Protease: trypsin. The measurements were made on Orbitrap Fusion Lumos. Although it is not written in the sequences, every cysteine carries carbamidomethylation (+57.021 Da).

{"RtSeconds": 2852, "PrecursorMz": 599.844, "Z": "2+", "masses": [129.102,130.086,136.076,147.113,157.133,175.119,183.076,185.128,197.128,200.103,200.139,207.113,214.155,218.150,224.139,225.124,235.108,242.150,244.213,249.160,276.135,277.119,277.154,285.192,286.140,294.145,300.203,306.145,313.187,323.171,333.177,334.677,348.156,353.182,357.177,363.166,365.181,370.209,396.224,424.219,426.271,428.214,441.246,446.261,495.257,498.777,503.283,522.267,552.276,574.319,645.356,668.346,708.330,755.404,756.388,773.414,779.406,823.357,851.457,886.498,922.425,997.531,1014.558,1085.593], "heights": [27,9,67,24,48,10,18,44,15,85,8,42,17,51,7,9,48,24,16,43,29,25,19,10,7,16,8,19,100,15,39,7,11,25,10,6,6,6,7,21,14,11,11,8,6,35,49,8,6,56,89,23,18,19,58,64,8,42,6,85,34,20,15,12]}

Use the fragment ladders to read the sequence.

The precursor m/z of 599.844 at charge 2+ translates to a neutral mass of 1197.673 Da.

y ions read from the C-terminal end; the starting point is water plus a proton (19.018):
y1 147.113: +128.095 = K
y2 218.150: +71.037 = A
y3 333.177: +115.027 = D
y4 446.261: +113.084 = L/I
y5 503.283: +57.022 = G
y6 574.319: +71.036 = A
y7 645.356: +71.037 = A
y8 773.414: +128.058 = Q
y9 886.498: +113.084 = L/I
y10 1014.558: +128.060 = Q
y11 1085.593: +71.035 = A
Step from the final y ion to the whole peptide (MH+): 113.09 = L/I

Here is the b series, read from the N-terminus and starting from a proton (1.007):
b2 185.128: +184.121 = a mass that would fit A + L/I
b3 313.187: +128.059 = Q
b4 426.271: +113.084 = L/I

matched_peptide = LAQLQAAGIDAK; calculated_mass = 1197.672 Da. Caveat: nothing in these steps tells L from I.

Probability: 0.99
Peak assignments:
y(1)-H2O 129.102
y(1)-NH3 130.086
y(1) 147.113
a(2) 157.133
b(2) 185.128
int. AQ 200.103
y(2)-H2O 200.139
int. QL-CO 214.155
y(2) 218.150
int. QL 242.150
a(3) 285.192
int. GID 286.140
b(3) 313.187
y(3) 333.177
int. AGID 357.177
int. QLQ 370.209
b(4) 426.271
int. AQLQ 441.246
y(4) 446.261
y(10)-H2O 2+ 498.777
y(5) 503.283
y(6) 574.319
y(7) 645.356
y(8)-H2O 755.404
y(8)-NH3 756.388
y(8) 773.414
y(9) 886.498
y(10)-NH3 997.531
y(10) 1014.558
y(11) 1085.593